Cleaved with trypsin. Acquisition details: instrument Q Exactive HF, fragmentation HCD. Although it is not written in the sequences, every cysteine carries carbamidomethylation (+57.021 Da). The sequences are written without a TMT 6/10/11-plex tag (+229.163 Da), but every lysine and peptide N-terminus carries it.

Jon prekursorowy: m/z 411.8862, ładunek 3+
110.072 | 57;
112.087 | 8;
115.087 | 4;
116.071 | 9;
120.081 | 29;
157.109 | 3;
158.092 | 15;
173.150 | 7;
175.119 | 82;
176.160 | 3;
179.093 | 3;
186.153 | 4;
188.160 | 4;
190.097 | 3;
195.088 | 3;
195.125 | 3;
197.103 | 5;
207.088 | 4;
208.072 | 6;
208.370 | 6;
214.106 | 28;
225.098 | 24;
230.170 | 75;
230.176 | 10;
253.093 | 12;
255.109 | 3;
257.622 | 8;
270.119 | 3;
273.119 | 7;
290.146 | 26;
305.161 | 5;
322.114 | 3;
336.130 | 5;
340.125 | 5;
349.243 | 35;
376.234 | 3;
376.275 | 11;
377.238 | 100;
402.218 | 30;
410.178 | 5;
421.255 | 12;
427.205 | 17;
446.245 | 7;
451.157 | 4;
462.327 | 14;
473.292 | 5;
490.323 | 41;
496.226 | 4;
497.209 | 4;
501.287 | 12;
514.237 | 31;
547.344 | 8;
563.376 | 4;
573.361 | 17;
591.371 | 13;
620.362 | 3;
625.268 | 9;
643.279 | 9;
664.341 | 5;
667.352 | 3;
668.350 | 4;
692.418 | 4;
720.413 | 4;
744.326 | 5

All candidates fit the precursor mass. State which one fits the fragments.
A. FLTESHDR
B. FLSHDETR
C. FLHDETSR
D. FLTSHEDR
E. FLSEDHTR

Option A, FLTESHDR. The b and y ion matches total 12 for A, 4 for B, 4 for C, 7 for D and 4 for E.

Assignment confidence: 99%
What each peak is: 377.238 b1, 175.119 y1, 230.170 cleaved tag, 110.072 immonium H, 490.323 b2, 349.243 a1, 514.237 y4, 120.081 immonium F, 214.106 y3(2+), 290.146 y2, 225.098 int. SH, 427.205 y3, 573.361 b3-H2O, 158.092 y1-NH3, 462.327 a2, 591.371 b3, 253.093 int. HD, 643.279 y5, 625.268 y5-H2O, 112.087 immonium R-NH3, 257.622 y4(2+), 273.119 y2-NH3, 340.125 int. SHD, 410.178 y3-NH3, 744.326 y6, 197.103 int. SH-CO, 563.376 a3, 692.418 a4, 720.413 b4, 496.226 y4-H2O, 207.088 int. SH-H2O, 497.209 y4-NH3, 322.114 int. SHD-H2O, 157.109 y1-H2O